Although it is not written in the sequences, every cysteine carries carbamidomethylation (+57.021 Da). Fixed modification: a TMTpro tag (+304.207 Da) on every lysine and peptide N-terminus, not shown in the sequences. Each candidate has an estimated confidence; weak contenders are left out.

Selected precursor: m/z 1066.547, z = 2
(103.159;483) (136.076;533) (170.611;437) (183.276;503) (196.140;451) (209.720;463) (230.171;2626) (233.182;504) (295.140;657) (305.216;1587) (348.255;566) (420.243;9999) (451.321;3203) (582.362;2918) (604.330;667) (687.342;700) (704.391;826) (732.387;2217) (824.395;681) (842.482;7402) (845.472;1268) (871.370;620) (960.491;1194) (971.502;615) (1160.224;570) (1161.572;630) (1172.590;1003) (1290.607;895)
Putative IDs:
- DPSQIDSNEPYMK - firm, 99%
Chemical formula: C80[13C]14H148N18[15N]4O31S; Neutral mass: 2131.079 Da
Fragment matches: 136.076 is Imm-Y, 305.216 is intact tag, 420.243 is b1, 451.321 is y1, 582.362 is y2, 604.330 is b3, 704.391 is a4, 732.387 is b4, 842.482 is y4, 845.472 is b5, 960.491 is b6, 1161.572 is b8, 1172.590 is y7, 1290.607 is b9

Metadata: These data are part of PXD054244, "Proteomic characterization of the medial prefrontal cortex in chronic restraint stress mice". This one is from Mus musculus. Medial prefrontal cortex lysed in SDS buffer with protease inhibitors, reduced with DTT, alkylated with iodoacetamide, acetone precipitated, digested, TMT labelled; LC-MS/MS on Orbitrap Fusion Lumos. The sample: material: medial prefrontal cortex. Protease used: trypsin. For these measurements the instrument was Orbitrap Fusion Lumos.